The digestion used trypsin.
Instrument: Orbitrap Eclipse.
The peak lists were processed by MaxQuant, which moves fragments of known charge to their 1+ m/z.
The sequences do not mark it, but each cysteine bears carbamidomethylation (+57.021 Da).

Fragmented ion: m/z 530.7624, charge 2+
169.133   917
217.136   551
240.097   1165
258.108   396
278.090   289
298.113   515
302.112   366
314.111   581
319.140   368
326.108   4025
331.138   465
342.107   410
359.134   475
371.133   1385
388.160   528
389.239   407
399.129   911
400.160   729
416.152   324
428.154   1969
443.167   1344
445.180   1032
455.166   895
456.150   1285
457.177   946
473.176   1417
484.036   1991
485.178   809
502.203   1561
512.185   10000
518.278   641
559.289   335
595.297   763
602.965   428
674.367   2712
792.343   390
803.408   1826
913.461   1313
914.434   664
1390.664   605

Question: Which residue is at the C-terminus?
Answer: It is lysine (K).

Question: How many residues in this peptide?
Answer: Peptide length = 9 residues.

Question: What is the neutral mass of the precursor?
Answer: The neutral mass is 1059.510 Da, from (m/z − 1.00728) × 2.

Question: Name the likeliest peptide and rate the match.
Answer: [Acetyl]-SQEGVELEK
Probability: 0.99
Could also be: nothing close

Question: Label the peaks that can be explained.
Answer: b2-18 at 240.097 | b2 at 258.108 | y3 at 389.239 | y4 at 518.278 | y6 at 674.367 | y7 at 803.408 | y8-18 at 913.461 | y8-17 at 914.434

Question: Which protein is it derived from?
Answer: Shiftless antiviral inhibitor of ribosomal frameshifting protein (SHFL, Q9NUL5), residues 2 to 10.

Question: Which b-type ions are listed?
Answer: b2.

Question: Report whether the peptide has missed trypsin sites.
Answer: Missed sites: 0.